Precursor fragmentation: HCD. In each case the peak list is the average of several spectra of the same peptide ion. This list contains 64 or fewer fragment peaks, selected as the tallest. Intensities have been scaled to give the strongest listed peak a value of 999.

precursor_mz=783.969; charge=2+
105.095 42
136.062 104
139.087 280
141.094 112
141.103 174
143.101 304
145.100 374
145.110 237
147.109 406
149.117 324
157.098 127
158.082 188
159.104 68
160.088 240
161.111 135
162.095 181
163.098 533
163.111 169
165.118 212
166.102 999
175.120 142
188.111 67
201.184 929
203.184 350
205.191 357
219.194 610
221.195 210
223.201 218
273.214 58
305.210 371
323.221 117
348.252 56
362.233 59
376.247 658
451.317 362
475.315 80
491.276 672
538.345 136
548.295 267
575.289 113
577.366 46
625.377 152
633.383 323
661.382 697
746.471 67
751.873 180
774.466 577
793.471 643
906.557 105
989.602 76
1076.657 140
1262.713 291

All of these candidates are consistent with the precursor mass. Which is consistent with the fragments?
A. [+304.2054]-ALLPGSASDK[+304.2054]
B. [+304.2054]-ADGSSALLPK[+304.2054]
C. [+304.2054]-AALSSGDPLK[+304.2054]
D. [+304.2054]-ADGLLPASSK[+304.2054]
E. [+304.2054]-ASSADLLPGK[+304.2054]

Candidate D. In terms of matched b and y ions, the counts are 2 for A, 5 for B, 2 for C, 11 for D and 2 for E.

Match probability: 0.99
What each peak is:
mz,ion
451.317,y1
538.345,y2
625.377,y3
793.471,y5
906.557,y6
1076.657,y8
376.247,b1
491.276,b2
548.295,b3
661.382,b4
774.466,b5
348.252,a1
633.383,a4
746.471,a5
305.210,cleaved tag